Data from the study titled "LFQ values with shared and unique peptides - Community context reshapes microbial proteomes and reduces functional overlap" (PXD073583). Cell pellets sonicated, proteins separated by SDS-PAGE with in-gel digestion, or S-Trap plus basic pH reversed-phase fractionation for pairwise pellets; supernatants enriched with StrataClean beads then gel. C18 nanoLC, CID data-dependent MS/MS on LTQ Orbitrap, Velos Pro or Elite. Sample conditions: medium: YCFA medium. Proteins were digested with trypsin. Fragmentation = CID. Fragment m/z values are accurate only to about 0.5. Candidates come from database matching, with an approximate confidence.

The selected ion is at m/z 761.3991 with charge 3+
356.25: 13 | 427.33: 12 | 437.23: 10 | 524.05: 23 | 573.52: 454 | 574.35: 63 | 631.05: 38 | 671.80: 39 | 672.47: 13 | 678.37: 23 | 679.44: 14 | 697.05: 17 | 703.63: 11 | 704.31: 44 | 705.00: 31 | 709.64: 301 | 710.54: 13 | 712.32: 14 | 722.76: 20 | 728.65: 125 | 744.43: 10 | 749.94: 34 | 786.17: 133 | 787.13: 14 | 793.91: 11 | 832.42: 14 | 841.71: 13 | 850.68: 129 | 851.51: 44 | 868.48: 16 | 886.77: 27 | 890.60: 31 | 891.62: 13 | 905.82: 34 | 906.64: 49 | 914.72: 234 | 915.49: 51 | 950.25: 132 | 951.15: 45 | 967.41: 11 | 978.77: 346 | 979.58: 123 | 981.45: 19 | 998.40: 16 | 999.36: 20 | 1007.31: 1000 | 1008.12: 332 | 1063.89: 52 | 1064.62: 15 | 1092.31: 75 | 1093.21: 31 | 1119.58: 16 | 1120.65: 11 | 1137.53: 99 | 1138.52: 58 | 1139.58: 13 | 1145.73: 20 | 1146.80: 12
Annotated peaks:
y6: 678.37
y8 +PD: 890.60
y9²⁺ +R: 524.05
y10²⁺ +V: 573.52
y11²⁺ +D: 631.05
y12²⁺ +F: 704.31
y13²⁺ +Y: 786.17
y15²⁺ +QE: 914.72
y16²⁺ +A: 950.25
y17²⁺ +G: 978.77
y18²⁺ +G: 1007.31
y18³⁺: 671.80
y19²⁺ +I: 1063.89
y19³⁺: 709.64
y20²⁺ +G: 1092.31
y20³⁺: 728.65
b11: 1137.53
y14²⁺ or b16-H2O²⁺: 850.68
y8 iso1: 891.62
b11 iso1: 1138.52
First choice: VGIGGAQEYFDVRPDLTIFGK [firm]
Calculated monoisotopic mass: 2281.1743 Da
Share of listed intensity explained: 73%
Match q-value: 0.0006
Protein: Glutamate-1-semialdehyde 2,1-aminomutase (SAMN02745229_03353, A0A1M6CLG4)
Taxon: Butyrivibrio fibrisolvens
Neutral mass: 2281.175 Da